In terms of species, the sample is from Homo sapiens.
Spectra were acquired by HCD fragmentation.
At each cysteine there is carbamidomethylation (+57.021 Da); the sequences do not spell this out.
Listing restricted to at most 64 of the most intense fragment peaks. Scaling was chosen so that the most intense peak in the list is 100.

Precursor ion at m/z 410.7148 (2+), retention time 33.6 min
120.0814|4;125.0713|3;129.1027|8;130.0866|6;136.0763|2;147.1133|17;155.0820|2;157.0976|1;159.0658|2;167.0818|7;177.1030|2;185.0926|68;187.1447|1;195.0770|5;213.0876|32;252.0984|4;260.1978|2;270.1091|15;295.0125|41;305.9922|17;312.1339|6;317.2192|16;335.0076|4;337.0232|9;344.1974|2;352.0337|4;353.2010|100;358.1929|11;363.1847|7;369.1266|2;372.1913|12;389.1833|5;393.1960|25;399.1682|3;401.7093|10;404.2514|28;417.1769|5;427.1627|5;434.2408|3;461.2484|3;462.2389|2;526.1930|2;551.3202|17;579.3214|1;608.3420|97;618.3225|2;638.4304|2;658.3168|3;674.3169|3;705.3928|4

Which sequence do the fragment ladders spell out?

The precursor is at m/z 410.7148, its charge is 2+, and its neutral mass is 819.415 Da.

y ions in order from the C-terminus, measured from water plus a proton (19.018):
y1 147.1133: +128.0955 = K
y2 260.1978: +113.0845 = L/I
y3 317.2192: +57.0214 = G
y4 404.2514: +87.0322 = S
y5 551.3202: +147.0688 = F
y6 608.3420: +57.0218 = G
y7 705.3928: +97.0508 = P
Whole peptide (MH+) minus the last y ion: 115.03 = D

b ladder from the N-terminus, baseline proton = 1.007:
b2 213.0876: +212.0803 = possibly D + P (order not shown)
b3 270.1091: +57.0215 = G
b4 417.1769: +147.0678 = F
b? 674.3169: +257.1400 = possibly E + K, or R + T (order not shown)
Going from the last b ion to the whole peptide (MH+ minus water): 128.09 = K

The sequence assigned to this spectrum is DPGFSGLK, and its computed mass is 819.413 Da. The mass differences alone cannot distinguish L from I.

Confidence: almost certain
Peak assignments:
y7^2 353.20
y6 608.34
a2 185.09
b2 213.09
y4 404.25
y1 147.11
y5 551.32
y3 317.22
b3 270.11
parent-H2O^2 401.71
y1-H2O 129.10
y1-NH3 130.09
b2-H2O 195.08
a4 389.18
b4 417.18
Imm-F 120.08
b3-H2O 252.10
y7 705.39
b7 674.32
b4-H2O 399.17
internal PG 155.08
y2 260.20
y7-H2O^2 344.20